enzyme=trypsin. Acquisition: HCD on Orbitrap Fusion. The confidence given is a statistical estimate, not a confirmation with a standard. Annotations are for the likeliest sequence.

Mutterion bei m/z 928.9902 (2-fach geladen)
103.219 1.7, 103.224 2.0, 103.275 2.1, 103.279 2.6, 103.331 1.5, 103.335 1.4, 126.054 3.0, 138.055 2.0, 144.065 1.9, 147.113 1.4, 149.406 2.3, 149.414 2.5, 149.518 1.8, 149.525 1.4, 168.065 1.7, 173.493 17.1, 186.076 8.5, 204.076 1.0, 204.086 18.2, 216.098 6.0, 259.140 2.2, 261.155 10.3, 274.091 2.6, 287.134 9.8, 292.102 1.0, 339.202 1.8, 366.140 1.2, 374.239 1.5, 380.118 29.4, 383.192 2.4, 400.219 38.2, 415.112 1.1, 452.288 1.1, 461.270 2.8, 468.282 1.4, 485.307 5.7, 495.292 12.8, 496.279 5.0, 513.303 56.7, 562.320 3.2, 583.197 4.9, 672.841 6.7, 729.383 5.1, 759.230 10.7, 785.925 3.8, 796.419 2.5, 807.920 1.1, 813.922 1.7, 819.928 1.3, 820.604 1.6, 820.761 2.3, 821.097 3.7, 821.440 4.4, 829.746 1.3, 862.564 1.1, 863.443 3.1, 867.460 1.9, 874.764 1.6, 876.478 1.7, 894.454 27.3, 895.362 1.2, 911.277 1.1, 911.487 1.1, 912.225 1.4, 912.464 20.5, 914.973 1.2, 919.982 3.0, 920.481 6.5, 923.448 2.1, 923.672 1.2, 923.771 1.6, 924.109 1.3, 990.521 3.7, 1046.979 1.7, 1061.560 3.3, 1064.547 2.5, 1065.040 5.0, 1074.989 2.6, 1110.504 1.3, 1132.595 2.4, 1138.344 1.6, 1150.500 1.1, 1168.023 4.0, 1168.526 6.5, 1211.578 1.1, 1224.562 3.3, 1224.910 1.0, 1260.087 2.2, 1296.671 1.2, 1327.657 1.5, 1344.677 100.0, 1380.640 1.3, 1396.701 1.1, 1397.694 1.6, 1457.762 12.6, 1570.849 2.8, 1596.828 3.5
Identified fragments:
147.113: y1 +K
261.155: y3 +GG
374.239: y4 +I
461.270: y5 +S
562.320: y6 +T
876.478: y9 +SNI
990.521: y10 +N
1061.560: y11 +A
1132.595: y12 +A
1344.677: y14 +PD
672.841: y14++
1457.762: y15 +L
729.383: y15++
1570.849: y16 +L
785.925: y16++
821.440: y17++ +A
216.098: b2 +NT
287.134: b3 +A
400.219: b4 +L
513.303: b5 +L
796.419: b8 +PDA
867.460: b9 +A
1396.701: b14
1596.828: b16 +SI
1327.657: y14-NH3
383.192: b4-NH3
495.292: b5-H2O
496.279: b5-NH3
259.140: a3
485.307: a5
919.982: precursor-H2O++
920.481: precursor-NH3++
1397.694: b14 iso1
Suggested sequence: NTALLPDAANSNITSIGGK
Est. probability: 99%
Elemental formula: C78H133N23O29
Calculated mass: 1855.9640 Da
Explained intensity: 57%
Bonds covered: 13 of 18
Observed mass: 1855.966 Da
Peptide ends: one end was not made by the enzyme